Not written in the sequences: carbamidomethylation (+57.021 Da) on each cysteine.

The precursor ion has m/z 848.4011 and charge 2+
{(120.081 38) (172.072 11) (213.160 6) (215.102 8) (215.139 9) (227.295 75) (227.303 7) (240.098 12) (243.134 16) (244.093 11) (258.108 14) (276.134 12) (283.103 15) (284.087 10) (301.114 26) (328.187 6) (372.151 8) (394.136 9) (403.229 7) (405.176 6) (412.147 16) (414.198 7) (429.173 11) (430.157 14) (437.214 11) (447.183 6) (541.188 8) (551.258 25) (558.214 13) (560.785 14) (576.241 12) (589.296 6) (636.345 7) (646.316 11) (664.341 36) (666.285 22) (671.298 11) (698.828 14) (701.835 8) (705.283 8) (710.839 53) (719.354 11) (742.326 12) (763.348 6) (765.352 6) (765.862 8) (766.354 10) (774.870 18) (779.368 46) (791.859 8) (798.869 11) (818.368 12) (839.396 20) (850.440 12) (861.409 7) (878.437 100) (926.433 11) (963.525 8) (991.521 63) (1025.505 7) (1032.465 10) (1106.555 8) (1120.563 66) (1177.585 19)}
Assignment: none found
Observed mass: 1694.788 Da

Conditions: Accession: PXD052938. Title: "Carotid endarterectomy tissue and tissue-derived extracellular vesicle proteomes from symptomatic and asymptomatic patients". Taxonomy: Homo sapiens. Carotid endarterectomy specimens from symptomatic and asymptomatic patients were dissected into the maximally diseased plaque zone and adjacent marginal zones. Extracellular vesicles were isolated from each region and profiled by label-free proteomics alongside a subset of intact tissues. The aim is to see how the plaque vesicle proteome differs by symptom status and tissue region. Tissue was pulverised and extracted in RIPA buffer. EVs were isolated by collagenase digestion, size exclusion chromatography and density gradient ultracentrifugation. Digestion used the PreOmics iST kit (Lys-C/trypsin). Label-free LC-MS/MS was run on an Orbitrap Exploris 480. Digestion protease: trypsin. Which instrument and fragmentation? Orbitrap Exploris 480 and HCD.